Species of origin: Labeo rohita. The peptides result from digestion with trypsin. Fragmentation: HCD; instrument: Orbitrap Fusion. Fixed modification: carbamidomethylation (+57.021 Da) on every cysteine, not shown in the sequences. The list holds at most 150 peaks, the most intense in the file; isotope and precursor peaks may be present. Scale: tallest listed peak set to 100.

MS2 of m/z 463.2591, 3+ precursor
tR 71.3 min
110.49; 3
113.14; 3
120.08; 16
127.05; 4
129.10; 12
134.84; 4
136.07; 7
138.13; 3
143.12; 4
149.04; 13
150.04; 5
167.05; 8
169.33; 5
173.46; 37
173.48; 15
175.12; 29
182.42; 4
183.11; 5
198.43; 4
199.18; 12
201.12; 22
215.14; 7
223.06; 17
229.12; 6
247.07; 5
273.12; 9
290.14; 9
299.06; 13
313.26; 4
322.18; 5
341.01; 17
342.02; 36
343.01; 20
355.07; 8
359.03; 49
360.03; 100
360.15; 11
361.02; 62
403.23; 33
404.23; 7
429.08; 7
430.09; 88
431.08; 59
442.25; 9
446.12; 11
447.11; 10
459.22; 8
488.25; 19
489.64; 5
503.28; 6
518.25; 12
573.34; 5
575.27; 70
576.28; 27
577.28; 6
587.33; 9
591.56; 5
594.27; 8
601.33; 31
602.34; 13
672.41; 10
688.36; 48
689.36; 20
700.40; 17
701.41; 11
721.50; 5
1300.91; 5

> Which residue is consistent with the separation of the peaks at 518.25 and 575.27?
For a gap of 57.02, the match is glycine (G), with residue mass 57.02.

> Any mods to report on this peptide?
No, there is none to report.

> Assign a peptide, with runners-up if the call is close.
1. KIMDIVIGDIDR, confident

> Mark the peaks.
575.27,y(5)
688.36,y(6)
403.23,y(3)
601.33,b(5)
175.12,y(1)
576.28,y(5) iso1
689.36,y(6) iso1
488.25,b(4)
700.40,b(6)
602.34,b(5) iso1
518.25,y(4)
701.41,b(6) iso1
273.12,y(2)-NH3
442.25,y(8)-NH3^2
290.14,y(2)
459.22,MDIV internal
577.28,y(5) iso2
573.34,a(5)

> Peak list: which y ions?
y1, y2, y3, y4, y5 and y6.

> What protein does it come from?
Myoglobin (ROHU_018414, A0A498NDP2), residues 170 to 181; the same sequence is also encoded elsewhere (other genes: 1).

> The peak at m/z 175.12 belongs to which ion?
m/z 175.12: y(1), the last residue (R), charge 1+.